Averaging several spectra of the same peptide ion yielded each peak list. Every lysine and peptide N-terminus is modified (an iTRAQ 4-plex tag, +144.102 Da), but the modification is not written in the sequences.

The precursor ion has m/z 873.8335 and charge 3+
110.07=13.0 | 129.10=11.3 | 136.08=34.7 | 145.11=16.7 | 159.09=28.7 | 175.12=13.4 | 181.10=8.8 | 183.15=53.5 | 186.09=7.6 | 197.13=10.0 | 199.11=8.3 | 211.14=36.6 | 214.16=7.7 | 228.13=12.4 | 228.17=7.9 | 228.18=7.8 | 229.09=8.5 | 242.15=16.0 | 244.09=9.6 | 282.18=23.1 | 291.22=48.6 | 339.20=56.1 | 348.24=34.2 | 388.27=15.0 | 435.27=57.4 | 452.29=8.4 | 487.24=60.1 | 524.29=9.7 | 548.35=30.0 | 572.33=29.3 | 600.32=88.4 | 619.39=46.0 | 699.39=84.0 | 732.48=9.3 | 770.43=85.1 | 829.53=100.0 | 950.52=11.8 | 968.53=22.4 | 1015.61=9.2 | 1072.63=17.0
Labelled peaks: 829.53 is y7, 600.32 is b4, 770.43 is b6, 699.39 is b5, 487.24 is b3, 435.27 is y3, 339.20 is int PIQ, 183.15 is int PI-CO, 291.22 is y1, 619.39 is y5, 211.14 is int PI, 348.24 is y2, 548.35 is y4, 572.33 is a4, 159.09 is Imm-W, 282.18 is int PIA, 968.53 is b8, 1072.63 is y9, 145.11 is tag ion, 242.15 is int IQ, 228.13 is int NI, 950.52 is b8-H2O, 732.48 is y6, 1015.61 is y8, 181.10 is int PT-H2O, 229.09 is int NN, 452.29 is int PIQI, 199.11 is int PT, 214.16 is int IQ-CO, 186.09 is int QG
Interpretation: NNNIVAPTPIQIQGWPIALSGK (very high)
Elemental formula: C114[13C]6H195N31[15N]2O32 | Theoretical neutral mass: 2618.4788 Da | Bonds covered: 14 of 21

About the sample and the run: Material from Plasmodium falciparum was analysed. These are HCD spectra.